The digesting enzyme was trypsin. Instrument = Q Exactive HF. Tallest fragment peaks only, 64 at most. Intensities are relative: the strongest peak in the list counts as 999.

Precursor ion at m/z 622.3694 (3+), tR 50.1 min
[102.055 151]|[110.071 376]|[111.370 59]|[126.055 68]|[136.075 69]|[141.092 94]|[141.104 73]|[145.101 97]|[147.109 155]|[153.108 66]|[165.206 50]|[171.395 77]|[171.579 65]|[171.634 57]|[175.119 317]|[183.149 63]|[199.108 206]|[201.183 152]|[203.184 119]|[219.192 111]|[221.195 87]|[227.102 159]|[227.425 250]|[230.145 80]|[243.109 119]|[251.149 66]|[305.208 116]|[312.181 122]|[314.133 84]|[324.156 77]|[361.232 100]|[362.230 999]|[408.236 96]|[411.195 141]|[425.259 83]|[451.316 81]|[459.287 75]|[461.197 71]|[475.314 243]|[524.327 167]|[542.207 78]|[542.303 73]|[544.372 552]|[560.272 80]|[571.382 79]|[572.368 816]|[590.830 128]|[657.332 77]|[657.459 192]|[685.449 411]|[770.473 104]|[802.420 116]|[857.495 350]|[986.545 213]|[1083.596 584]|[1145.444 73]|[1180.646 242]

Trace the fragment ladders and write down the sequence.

Taking the precursor at m/z 622.3694 with its charge of 3+, we get a neutral mass of 1864.086 Da.

y series, read from the C-terminus, beginning at water plus a proton (19.018):
y1 175.119: +156.101 = R
y2 312.181: +137.062 = H
y3 425.259: +113.078 = L/I
y4 524.327: +99.068 = V
y6 770.473: +246.146 = a gap (could be F + V, in either order)
y7 857.495: +87.022 = S
y8 986.545: +129.050 = E
y9 1083.596: +97.051 = P
y10 1180.646: +97.050 = P
Gap between the last y ion and the whole peptide (MH+): 684.45 = a gap that this step does not resolve

From a start of one proton (1.007), the b ions read from the N-terminal end:
b1 362.230: +361.223 = G with the terminal +304.21
b2 459.287: +97.057 = P
b3 572.368: +113.081 = L/I
b4 685.449: +113.081 = L/I

Combined: [+304.2054]-GPLLPPES[gap 246.146]VLHR. These steps give only the mass of each gap. L is written for L/I.

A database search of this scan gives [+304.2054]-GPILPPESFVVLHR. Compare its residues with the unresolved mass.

FV weighs 246.137, for the gap of 246.146.
Calculated mass 1864.088 Da; observed 1864.086 Da.

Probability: 99%
Matched peaks:
102.055 imm. E
110.071 imm. H
175.119 y1
199.108 int. PE-CO
227.102 int. PE
251.149 int. LH
312.181 y2
314.133 int. PES
324.156 int. PPE
362.230 b1
408.236 y3-NH3
425.259 y3
459.287 b2
524.327 y4
542.303 y9++
544.372 a3
560.272 int. PESFV
572.368 b3
590.830 y10++
657.459 a4
685.449 b4
770.473 y6
857.495 y7
986.545 y8
1083.596 y9
1180.646 y10